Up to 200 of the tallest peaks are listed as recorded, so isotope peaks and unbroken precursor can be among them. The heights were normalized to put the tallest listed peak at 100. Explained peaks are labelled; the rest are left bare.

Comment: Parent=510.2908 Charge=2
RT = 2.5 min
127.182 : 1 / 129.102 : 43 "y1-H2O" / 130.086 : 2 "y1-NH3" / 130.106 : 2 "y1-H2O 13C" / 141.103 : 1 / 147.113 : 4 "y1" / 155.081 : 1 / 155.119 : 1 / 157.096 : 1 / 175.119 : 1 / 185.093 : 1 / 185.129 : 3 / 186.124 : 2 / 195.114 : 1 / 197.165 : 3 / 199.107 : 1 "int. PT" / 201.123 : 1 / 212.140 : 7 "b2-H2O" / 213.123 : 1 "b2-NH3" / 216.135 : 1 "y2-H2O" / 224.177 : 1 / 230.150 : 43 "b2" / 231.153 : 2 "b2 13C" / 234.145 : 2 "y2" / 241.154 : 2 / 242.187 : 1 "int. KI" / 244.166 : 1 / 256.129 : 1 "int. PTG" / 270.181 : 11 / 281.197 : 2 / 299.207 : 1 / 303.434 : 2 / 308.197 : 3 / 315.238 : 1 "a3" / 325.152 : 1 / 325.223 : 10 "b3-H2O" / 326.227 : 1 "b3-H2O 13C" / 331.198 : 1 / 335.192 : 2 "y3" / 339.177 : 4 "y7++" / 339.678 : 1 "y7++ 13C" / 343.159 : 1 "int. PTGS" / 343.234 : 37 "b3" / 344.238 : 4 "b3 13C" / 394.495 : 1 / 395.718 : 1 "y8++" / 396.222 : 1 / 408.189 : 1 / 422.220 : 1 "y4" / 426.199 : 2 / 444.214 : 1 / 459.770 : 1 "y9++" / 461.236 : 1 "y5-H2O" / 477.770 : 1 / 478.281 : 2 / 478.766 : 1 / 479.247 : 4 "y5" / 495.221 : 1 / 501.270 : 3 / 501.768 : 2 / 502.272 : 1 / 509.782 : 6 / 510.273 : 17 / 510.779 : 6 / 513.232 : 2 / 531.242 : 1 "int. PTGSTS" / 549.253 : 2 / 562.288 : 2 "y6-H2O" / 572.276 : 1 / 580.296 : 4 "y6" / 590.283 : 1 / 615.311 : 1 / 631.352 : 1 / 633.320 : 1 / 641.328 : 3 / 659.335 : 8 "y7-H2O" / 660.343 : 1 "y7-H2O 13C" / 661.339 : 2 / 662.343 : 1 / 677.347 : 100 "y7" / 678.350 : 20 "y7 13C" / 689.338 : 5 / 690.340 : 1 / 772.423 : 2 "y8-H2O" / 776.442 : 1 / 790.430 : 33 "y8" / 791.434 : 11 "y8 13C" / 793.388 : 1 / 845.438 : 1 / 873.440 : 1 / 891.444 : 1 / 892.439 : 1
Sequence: TKIPTGSTSK
Confidence: confident
Modifications: none
Elemental formula: C43H78N12O16
Error: +1.1 ppm
Intensity explained: 78%
Bond coverage: 9 of 9
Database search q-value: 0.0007
Measured neutral mass: 1018.567 Da

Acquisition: Enzymatic digestion was performed using trypsin. Ion dissociation was performed by HCD.